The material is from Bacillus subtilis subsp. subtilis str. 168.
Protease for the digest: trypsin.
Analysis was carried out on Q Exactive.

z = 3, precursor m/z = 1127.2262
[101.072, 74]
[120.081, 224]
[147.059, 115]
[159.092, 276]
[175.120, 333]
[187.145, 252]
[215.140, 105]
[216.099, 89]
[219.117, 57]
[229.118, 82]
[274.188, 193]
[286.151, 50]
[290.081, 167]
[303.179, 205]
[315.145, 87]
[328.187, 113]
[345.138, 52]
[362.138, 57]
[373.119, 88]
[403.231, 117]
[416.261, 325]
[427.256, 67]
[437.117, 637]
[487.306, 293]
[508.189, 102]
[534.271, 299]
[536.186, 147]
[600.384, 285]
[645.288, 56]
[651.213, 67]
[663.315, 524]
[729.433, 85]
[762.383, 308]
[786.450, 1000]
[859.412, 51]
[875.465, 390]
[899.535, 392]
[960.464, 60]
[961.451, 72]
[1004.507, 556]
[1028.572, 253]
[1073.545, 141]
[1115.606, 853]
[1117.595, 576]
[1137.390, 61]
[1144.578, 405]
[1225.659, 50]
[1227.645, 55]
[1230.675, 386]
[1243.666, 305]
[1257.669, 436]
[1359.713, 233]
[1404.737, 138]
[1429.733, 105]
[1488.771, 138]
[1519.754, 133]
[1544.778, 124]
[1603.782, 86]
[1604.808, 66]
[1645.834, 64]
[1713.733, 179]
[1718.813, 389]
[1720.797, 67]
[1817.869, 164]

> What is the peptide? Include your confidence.
TLGFFEHQLALFDSQTDWQSEIGELALQR, 99%

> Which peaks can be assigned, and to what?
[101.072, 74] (imm. Q)
[120.081, 224] (imm. F)
[147.059, 115] (unassigned)
[159.092, 276] (imm. W)
[175.120, 333] (y1)
[187.145, 252] (a2)
[215.140, 105] (b2)
[216.099, 89] (internal SQ)
[219.117, 57] (unassigned)
[229.118, 82] (unassigned)
[274.188, 193] (unassigned)
[286.151, 50] (y2-NH3)
[290.081, 167] (unassigned)
[303.179, 205] (y2)
[315.145, 87] (internal WQ)
[328.187, 113] (unassigned)
[345.138, 52] (unassigned)
[362.138, 57] (unassigned)
[373.119, 88] (unassigned)
[403.231, 117] (unassigned)
[416.261, 325] (y3)
[427.256, 67] (internal ELAL)
[437.117, 637] (unassigned)
[487.306, 293] (y4)
[508.189, 102] (unassigned)
[534.271, 299] (unassigned)
[536.186, 147] (unassigned)
[600.384, 285] (y5)
[645.288, 56] (unassigned)
[651.213, 67] (unassigned)
[663.315, 524] (unassigned)
[729.433, 85] (y6)
[762.383, 308] (unassigned)
[786.450, 1000] (y7)
[859.412, 51] (b15-NH3++)
[875.465, 390] (unassigned)
[899.535, 392] (y8)
[960.464, 60] (b8)
[961.451, 72] (unassigned)
[1004.507, 556] (unassigned)
[1028.572, 253] (y9)
[1073.545, 141] (b9)
[1115.606, 853] (y10)
[1117.595, 576] (unassigned)
[1137.390, 61] (unassigned)
[1144.578, 405] (b10)
[1225.659, 50] (y11-H2O)
[1227.645, 55] (unassigned)
[1230.675, 386] (unassigned)
[1243.666, 305] (y11)
[1257.669, 436] (b11)
[1359.713, 233] (unassigned)
[1404.737, 138] (b12)
[1429.733, 105] (y12)
[1488.771, 138] (unassigned)
[1519.754, 133] (b13)
[1544.778, 124] (y13)
[1603.782, 86] (unassigned)
[1604.808, 66] (unassigned)
[1645.834, 64] (y14)
[1713.733, 179] (unassigned)
[1718.813, 389] (unassigned)
[1720.797, 67] (unassigned)
[1817.869, 164] (b16-H2O)

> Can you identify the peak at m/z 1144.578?
The peak at m/z 1144.578 is b10: the first 10 residues (TLGFFEHQLA), charge 1+.

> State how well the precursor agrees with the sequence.
Error +1.4 ppm vs. calculated m/z 1127.2246.

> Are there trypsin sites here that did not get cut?
None.

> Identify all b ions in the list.
b2, b8, b9, b10, b11, b12 and b13.